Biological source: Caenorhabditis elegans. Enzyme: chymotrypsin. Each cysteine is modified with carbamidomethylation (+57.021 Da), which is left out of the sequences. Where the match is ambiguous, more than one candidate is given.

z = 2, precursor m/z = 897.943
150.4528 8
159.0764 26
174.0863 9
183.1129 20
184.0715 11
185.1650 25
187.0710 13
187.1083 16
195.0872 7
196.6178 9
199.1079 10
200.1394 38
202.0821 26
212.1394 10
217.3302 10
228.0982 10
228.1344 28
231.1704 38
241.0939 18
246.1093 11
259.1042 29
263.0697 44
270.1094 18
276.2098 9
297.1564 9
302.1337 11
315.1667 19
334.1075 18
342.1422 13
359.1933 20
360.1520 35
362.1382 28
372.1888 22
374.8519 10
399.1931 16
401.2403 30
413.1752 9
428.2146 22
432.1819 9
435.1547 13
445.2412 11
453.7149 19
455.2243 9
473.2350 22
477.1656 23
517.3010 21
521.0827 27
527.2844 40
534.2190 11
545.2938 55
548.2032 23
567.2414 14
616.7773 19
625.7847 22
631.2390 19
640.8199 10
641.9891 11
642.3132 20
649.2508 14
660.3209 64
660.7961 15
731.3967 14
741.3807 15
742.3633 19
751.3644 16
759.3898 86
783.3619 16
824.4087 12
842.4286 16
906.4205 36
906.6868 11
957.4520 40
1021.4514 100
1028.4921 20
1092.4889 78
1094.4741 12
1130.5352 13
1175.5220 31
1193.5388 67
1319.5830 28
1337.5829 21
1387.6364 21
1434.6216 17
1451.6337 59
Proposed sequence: KTESVDVM(+15.99)DATGSNIVL - firm
Explained intensity: 75%; Bonds covered: 12 of 16; Organism: Caenorhabditis elegans; Precursor neutral mass: 1793.871 Da; Termini: one end was not made by the enzyme
What each peak is:
mz,ion
159.0764,internal TG
174.0863,internal SN-CO
184.0715,internal SN-H2O
187.0710,internal DA
187.1083,internal SV
200.1394,internal NI-CO
202.0821,internal SN
212.1394,b_2-H2O
228.0982,internal TGS-H2O
228.1344,internal NI
231.1704,y_2
241.0939,internal GSN-H2O
246.1093,internal TGS
259.1042,internal GSN
263.0697,internal M(+15.99)D
297.1564,internal SNI-H2O
302.1337,internal SVD
315.1667,internal SNI
334.1075,internal M(+15.99)DA
359.1933,b_3
360.1520,internal TGSN
362.1382,internal DVM(+15.99)
372.1888,internal GSNI
428.2146,b_4-H2O
435.1547,internal M(+15.99)DAT
453.7149,b_8++
477.1656,internal DVM(+15.99)D
517.3010,a_5
527.2844,b_5-H2O
545.2938,b_5
616.7773,b_12-H2O++
625.7847,b_12++
642.3132,b_6-H2O
660.3209,b_6
731.3967,a_7
741.3807,b_7-H2O
742.3633,b_7-NH3
759.3898,b_7
842.4286,b_8-CH4SO
906.4205,b_8
957.4520,b_9-CH4SO
1021.4514,b_9
1028.4921,b_10-CH4SO
1092.4889,b_10
1175.5220,b_11-H2O
1193.5388,b_11
1319.5830,b_13-H2O
1337.5829,b_13
1387.6364,b_14-CH4SO
1451.6337,b_14